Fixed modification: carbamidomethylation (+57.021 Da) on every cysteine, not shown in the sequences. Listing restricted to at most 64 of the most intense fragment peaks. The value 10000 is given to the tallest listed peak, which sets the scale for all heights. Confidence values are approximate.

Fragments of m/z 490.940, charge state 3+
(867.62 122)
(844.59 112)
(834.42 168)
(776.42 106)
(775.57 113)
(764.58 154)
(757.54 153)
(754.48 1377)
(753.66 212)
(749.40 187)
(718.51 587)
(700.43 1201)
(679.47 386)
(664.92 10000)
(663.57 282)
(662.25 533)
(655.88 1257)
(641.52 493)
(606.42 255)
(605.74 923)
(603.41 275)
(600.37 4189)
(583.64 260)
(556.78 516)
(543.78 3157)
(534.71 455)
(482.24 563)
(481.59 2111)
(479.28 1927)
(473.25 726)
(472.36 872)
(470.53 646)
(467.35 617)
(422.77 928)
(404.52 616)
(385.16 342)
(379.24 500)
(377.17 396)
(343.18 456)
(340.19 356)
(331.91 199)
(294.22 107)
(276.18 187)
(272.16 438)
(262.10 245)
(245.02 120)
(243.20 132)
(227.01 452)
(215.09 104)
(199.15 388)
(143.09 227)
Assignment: AAELELPLTKEEK - 99%
Elemental formula: C65H111N15O23
Intensity explained: 58%
Precursor neutral mass: 1469.798 Da
Stretches of unproven order: P7-K13
Ion assignments:
* 143.09 = b2
* 272.16 = b3
* 385.16 = b4
* 422.77 = y7++
* 479.28 = y8++
* 543.78 = y9++
* 600.37 = y10++
* 655.88 = y11-H2O++
* 664.92 = y11++
* 700.43 = y12++

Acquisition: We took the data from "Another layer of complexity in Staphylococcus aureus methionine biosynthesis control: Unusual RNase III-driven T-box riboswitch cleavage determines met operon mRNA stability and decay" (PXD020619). Sample from Staphylococcus aureus subsp. aureus str. Newman. The sample: strain: Newman; material: cells; medium: chemically defined medium without methionine; treatment: methionine addition after methionine deprivation; dose: 10 mM methionine. The protease used was trypsin. Fragments were measured at unit resolution, so match them within 0.5 m/z.